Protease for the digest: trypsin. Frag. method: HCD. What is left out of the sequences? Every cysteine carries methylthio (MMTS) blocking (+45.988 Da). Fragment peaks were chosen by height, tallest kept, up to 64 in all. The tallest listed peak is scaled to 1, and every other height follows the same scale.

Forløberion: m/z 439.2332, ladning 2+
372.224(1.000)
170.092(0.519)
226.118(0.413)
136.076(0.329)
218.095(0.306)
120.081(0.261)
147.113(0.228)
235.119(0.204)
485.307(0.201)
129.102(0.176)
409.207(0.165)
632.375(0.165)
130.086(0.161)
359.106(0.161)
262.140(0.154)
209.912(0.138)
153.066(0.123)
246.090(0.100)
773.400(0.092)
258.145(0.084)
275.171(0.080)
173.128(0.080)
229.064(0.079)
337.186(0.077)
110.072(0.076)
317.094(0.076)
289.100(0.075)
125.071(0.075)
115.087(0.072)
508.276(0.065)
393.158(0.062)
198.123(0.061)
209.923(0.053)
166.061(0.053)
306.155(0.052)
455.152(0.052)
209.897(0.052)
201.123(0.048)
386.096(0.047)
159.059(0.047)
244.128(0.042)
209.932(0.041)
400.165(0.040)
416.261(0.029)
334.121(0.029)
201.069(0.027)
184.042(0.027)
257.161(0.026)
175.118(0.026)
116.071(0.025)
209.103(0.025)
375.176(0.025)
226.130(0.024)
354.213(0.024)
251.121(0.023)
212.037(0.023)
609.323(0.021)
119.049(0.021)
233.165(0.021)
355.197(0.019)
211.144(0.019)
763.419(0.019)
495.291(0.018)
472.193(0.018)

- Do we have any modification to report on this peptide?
  No modifications to list.

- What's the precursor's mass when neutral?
  It comes to 876.452 Da, via (m/z − 1.00728) × 2.

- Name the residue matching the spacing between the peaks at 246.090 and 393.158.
  That is a gap of 147.068, so it matches phenylalanine (F) (residue mass 147.068).

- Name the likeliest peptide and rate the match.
  NMFLPQK, probability 0.99

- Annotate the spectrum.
  imm F (120.08), y1-H2O+ (129.10), y1-NH3+ (130.09), y1+ (147.11), PQ-CO internal (198.12), LP internal (211.14), a2+ (218.10), PQ internal (226.12), b2-NH3+ (229.06), b2+ (246.09), y2-H2O+ (257.16), y2-NH3+ (258.15), y2+ (275.17), y3-H2O+ (354.21), y3-NH3+ (355.20), y3+ (372.22), b3+ (393.16), y4+ (485.31), y5+ (632.38), y6+ (763.42)

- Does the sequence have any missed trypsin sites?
  Missed sites: 0.